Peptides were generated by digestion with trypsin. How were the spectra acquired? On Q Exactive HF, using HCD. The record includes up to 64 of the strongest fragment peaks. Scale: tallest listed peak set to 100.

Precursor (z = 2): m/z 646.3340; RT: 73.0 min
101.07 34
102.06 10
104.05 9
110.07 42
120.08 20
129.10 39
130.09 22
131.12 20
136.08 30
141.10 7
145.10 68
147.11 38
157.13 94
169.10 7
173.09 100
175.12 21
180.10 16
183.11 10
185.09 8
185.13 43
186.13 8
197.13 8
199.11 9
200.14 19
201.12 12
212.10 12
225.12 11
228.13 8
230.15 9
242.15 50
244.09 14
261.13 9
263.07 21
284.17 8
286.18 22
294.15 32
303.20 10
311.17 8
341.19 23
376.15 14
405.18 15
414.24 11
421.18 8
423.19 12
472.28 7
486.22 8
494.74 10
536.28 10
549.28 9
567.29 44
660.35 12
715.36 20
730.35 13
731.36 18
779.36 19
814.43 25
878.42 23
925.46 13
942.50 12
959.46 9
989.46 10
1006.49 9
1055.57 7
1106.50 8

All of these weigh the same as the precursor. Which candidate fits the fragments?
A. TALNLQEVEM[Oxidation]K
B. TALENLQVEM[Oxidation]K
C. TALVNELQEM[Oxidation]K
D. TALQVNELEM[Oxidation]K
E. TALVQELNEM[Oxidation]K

TALQVNELEM[Oxidation]K, candidate D.

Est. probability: 99%
Peak labels: y1 (147.11), y2 (294.15), y3 (423.19), y4 (536.28), y6 (779.36), y7 (878.42), y8 (1006.49), b2 (173.09), b3 (286.18), b4 (414.24), y1-H2O (129.10), y1-NH3 (130.09), y2-CH4SO (230.15), y3-H2O (405.18), y4-CH4SO (472.28), y6-CH4SO (715.36), y7-CH4SO (814.43), y8-CH4SO (942.50), y8-NH3 (989.46), y8-H2O²⁺ (494.74), y9-CH4SO (1055.57), a2 (145.10), internal NELE (486.22), imm. Q (101.07), imm. E (102.06), imm. M (104.05)